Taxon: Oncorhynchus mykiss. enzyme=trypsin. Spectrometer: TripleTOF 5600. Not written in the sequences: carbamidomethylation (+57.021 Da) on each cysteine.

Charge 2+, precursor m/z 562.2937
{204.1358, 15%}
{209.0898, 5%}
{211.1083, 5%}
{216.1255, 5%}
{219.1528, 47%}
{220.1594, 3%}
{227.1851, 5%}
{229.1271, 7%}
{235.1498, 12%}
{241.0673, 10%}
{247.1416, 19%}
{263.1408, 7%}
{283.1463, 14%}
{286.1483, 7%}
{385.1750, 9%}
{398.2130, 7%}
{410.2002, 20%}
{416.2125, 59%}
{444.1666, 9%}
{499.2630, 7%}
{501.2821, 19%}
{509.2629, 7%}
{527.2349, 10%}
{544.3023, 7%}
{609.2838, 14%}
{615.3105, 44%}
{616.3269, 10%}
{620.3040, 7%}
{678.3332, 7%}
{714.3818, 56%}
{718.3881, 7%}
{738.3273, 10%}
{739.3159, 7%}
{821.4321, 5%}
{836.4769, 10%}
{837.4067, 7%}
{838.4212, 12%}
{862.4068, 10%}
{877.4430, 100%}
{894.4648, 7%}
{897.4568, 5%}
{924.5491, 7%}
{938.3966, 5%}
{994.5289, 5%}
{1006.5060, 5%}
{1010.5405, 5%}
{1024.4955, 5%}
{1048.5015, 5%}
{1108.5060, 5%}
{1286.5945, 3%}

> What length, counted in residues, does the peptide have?
10 residues long.

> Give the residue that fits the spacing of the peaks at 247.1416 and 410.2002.
Gap 163.0586: tyrosine (Y), residue mass 163.0633.

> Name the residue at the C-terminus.
K (lysine).

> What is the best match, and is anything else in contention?
VFYVAQPDGK
Match confidence: very strong, 99%

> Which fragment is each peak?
{"y2": 204.1358, "a2": 219.1528, "b2": 247.1416, "int. YV": 263.1408, "b3": 410.2002, "y4": 416.2125, "y6": 615.3105, "y7": 714.3818, "y8": 877.4430, "y9-H2O": 1006.5060, "y9": 1024.4955}

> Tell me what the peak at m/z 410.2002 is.
It is b3 at m/z 410.2002: the first 3 residues (VFY), charge 1+.

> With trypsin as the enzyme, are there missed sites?
No.

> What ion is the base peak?
Peak at m/z 877.4430, assigned y8: the last 8 residues (YVAQPDGK), charge 1+.